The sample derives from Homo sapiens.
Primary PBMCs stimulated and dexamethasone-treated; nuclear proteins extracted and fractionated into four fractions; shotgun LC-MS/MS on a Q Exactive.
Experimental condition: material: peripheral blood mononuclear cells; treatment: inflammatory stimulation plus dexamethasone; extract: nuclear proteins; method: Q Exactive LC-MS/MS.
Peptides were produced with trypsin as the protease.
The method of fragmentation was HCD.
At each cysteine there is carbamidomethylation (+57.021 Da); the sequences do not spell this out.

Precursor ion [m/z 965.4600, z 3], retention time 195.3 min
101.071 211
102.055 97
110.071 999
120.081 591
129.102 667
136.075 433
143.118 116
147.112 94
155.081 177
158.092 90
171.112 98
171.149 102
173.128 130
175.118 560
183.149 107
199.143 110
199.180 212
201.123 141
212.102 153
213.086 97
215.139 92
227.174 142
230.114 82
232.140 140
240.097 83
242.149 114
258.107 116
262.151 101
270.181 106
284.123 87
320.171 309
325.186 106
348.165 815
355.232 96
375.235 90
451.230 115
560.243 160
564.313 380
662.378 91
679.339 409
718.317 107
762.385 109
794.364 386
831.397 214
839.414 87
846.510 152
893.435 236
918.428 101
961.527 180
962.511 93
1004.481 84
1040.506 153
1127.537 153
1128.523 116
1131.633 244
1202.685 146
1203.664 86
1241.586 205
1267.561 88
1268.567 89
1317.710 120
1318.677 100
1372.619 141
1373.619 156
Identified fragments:
- 175.118: y1
- 451.230: y3
- 564.313: y4
- 679.339: y5
- 794.364: y6
- 893.435: y7
- 1040.506: y8
- 1127.537: y9
- 1241.586: y10
- 1372.619: y11
- 158.092: y1-NH3
- 348.165: b3-NH3
- 560.243: b5-NH3
- 718.317: b7-NH3
- 831.397: b8-NH3
- 918.428: b9-NH3
- 1004.481: b10-H2O
- 101.071: a1
- 143.118: internal GI-CO
- 171.112: internal GI
- 173.128: internal IS-CO
- 201.123: internal IS
- 213.086: internal PD
- 102.055: imm E
- 110.071: imm H
- 120.081: imm F
- 1373.619: y11 M+1
Leading candidate: QVHPDTGISSKAMGIMNSFVN[+0.9840]DIFER
Est. probability: 0.90
Modified residues: deamidation on N21 | Formula: C125H196N34O41S2 | Calculated mass: 2893.3739 Da | Mass error: -5.4 ppm | Share of listed intensity explained: 56% | Observed mass: 2893.358 Da | Order not fixed by the main ion series: Q1-I15, F24-E25